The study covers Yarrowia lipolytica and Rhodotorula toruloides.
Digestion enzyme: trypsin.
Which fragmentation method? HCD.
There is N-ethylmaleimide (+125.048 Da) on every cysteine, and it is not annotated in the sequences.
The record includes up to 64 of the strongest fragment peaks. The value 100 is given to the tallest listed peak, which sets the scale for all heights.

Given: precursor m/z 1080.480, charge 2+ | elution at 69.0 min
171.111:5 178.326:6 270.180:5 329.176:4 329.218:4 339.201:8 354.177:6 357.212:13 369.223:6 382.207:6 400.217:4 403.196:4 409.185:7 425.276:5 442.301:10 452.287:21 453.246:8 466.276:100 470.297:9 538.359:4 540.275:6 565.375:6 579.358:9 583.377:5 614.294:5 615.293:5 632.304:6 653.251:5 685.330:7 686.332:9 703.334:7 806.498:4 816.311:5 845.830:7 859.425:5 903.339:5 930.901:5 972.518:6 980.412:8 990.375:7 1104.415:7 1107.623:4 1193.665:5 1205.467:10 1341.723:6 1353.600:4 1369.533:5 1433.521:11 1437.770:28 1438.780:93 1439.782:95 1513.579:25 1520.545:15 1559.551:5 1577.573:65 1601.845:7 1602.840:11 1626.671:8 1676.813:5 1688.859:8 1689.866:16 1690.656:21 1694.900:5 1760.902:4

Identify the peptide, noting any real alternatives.
LSVGLIGSCTNSSYEDM[Oxidation]SR [0.99]

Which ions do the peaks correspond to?
internal VGL (270.18) | a(4) (329.22) | b(4)-H2O (339.20) | b(4) (357.21) | y(3) (409.19) | a(5) (442.30) | b(5)-H2O (452.29) | b(5) (470.30) | b(6)-H2O (565.38) | b(6) (583.38) | y(5) (653.25) | y(6) (816.31) | y(14) 2+ (845.83) | y(7) (903.34) | y(17) 2+ (980.41) | y(8) (990.38) | y(9) (1104.42) | y(10) (1205.47) | y(11) (1433.52) | y(13)-CH4SO (1513.58) | y(12) (1520.55) | y(13)-H2O (1559.55) | y(13) (1577.57) | y(14) (1690.66)
Likely also present: AVAGTASYPFSSNVQVIPPPR, 2+, precursor 1079.57. Ions: b(2) (171.11) | y(3) (369.22) | b(5) (400.22) | y(4) (466.28) | y(5) (579.36) | y(13) (1437.77)